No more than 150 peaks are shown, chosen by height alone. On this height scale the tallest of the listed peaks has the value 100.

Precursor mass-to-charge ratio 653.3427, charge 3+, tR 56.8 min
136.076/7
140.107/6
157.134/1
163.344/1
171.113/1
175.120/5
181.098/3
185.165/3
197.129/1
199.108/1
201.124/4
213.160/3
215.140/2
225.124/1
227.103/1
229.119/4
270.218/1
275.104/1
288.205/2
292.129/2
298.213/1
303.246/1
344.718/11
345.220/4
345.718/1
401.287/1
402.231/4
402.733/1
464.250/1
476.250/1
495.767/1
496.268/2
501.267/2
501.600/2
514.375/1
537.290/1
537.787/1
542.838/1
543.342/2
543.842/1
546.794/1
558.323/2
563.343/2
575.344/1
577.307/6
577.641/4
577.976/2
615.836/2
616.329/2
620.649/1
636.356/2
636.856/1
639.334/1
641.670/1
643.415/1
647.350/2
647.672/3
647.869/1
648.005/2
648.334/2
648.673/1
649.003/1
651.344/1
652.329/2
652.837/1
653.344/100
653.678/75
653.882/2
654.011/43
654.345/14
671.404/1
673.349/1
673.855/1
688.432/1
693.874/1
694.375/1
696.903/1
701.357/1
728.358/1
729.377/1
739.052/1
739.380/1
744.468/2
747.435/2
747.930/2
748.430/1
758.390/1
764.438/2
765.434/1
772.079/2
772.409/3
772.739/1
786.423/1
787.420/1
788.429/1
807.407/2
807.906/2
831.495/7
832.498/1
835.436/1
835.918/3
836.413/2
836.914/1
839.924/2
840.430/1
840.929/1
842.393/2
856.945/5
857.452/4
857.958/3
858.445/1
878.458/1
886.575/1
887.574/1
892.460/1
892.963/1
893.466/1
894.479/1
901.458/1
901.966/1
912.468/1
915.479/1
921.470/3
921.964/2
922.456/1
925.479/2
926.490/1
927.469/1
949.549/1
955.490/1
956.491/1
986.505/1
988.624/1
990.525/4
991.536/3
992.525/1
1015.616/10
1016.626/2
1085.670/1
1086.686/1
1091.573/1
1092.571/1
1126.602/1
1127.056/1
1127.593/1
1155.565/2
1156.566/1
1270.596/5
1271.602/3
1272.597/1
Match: VEVERDNLAEDIMRLR
Estimated confidence: high
Explained intensity: 70%
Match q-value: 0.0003
From protein: Vimentin (VIM, P08670)
Location: 171-186
Protein's organism: Homo sapiens
Measured neutral mass: 1957.006 Da
Fragment assignments:
y1	175.120
y2	288.205
y4	575.344
y5	688.432
y5++	344.718
y6++	402.231
y10++	615.836
y11++	673.349
y14+++	577.307
b2	229.119
b6	728.358
b7	842.393
b8	955.490
b10	1155.565
b11	1270.596
b14++	835.918
b15++	892.460
y4-NH3	558.323
y5-NH3	671.404
y6-NH3	786.423
y7-NH3	915.479
y8-NH3	986.505
y13-NH3++	807.407
y14-NH3++	856.945
y15-NH3++	921.470
a2	201.124
p-H2O+++	647.350
p-NH3+++	647.672
p+++	653.344
y5++ isotope	345.220
y5++ 2nd isotope	345.718
y6++ isotope	402.733
y14+++ isotope	577.641
y14+++ 2nd isotope	577.976
p-NH3+++ isotope	648.005
p-NH3+++ 2nd isotope	648.334
p-NH3+++ 3rd isotope	648.673
p+++ isotope	653.678
p+++ 2nd isotope	654.011
p+++ 3rd isotope	654.345
y11++ isotope	673.855
y6-NH3 isotope	787.420
y13-NH3++ isotope	807.906
b14++ isotope	836.413
b14++ 2nd isotope	836.914
y14-NH3++ isotope	857.452
y14-NH3++ 2nd isotope	857.958
b15++ isotope	892.963
b15++ 2nd isotope	893.466
y15-NH3++ isotope	921.964
b8 isotope	956.491
b10 isotope	1156.566
b11 isotope	1271.602
b11 2nd isotope	1272.597

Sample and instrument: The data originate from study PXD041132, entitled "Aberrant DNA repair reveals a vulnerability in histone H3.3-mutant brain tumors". The biological source of the sample is Homo sapiens. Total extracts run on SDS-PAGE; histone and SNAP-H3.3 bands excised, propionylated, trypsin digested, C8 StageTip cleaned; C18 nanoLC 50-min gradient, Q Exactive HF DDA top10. Recorded for this sample: strain: U2OS; material: cells (histone gel bands from total extract). The digesting enzyme was trypsin. The peptide ions were fragmented by HCD; the mass spectrometer was Q Exactive HF.